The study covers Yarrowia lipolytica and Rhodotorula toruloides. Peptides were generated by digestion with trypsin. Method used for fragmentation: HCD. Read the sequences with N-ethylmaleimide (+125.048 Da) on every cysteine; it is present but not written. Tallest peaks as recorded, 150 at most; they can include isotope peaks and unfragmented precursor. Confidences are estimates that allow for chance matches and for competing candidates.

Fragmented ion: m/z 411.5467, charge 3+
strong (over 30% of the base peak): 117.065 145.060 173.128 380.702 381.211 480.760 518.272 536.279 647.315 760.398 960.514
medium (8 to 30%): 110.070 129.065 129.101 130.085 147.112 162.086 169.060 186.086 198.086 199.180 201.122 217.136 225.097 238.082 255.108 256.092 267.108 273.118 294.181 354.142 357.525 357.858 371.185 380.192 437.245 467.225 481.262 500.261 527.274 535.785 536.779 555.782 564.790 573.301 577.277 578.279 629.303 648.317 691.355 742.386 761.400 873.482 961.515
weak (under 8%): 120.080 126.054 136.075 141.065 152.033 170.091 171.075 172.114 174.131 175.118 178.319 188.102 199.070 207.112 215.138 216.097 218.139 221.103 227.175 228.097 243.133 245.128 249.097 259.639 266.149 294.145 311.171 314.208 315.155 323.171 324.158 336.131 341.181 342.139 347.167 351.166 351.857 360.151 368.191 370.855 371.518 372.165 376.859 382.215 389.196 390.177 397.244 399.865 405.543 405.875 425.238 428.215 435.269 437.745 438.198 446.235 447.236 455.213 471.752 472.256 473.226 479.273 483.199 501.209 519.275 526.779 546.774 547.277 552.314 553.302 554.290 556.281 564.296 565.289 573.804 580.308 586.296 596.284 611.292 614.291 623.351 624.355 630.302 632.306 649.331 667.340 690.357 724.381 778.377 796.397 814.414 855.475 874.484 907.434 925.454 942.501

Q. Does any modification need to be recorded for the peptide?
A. No, none.

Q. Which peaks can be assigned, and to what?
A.
147.112: y1
294.181: y2
381.211: y3
518.272: y4
259.639: y4^2
647.315: y5
324.158: y5^2
760.398: y6
380.702: y6^2
873.482: y7
437.245: y7^2
960.514: y8
480.760: y8^2
573.301: y10^2
145.060: b2
273.118: b3
360.151: b4
129.101: y1-H2O
130.085: y1-NH3
500.261: y4-H2O
629.303: y5-H2O
315.155: y5-H2O^2
742.386: y6-H2O
855.475: y7-H2O
942.501: y8-H2O
471.752: y8-H2O^2
535.785: y9-H2O^2
536.279: y9-NH3^2
564.296: y10-H2O^2
564.790: y10-NH3^2
255.108: b3-H2O
256.092: b3-NH3
342.139: b4-H2O
117.065: a2
405.543: precursor-H2O^3
173.128: internal-SL-CO
186.086: internal-GQ
188.102: internal-QS-CO
198.086: internal-QS-H2O
199.180: internal-LI-CO
201.122: internal-SL
215.138: internal-IE-CO
216.097: internal-QS
225.097: internal-HS
227.175: internal-LI
243.133: internal-IE
249.097: internal-EH-H2O
267.108: internal-EH
314.208: internal-SLI
336.131: internal-EHS-H2O
354.142: internal-EHS
372.165: internal-HSF
380.192: internal-IEH
467.225: internal-IEHS
501.209: internal-EHSF
110.070: immonium H
120.080: immonium F
174.131: internal-SL-CO isotope
382.215: y3 isotope
405.875: precursor-H2O^3 isotope
437.745: y7^2 isotope
472.256: y8-H2O^2 isotope
481.262: y8^2 isotope
519.275: y4 isotope
536.779: y9-NH3^2 isotope
565.289: y10-NH3^2 isotope
573.804: y10^2 isotope
630.302: y5-H2O isotope
648.317: y5 isotope
761.400: y6 isotope
874.484: y7 isotope
961.515: y8 isotope

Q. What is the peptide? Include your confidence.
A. SGQSLIEHSFK
Estimated confidence: near certain, 99%

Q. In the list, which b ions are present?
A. b2, b3 and b4.

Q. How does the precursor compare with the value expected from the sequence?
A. Referenced to the computed m/z of 411.5472, the error is -1.2 ppm.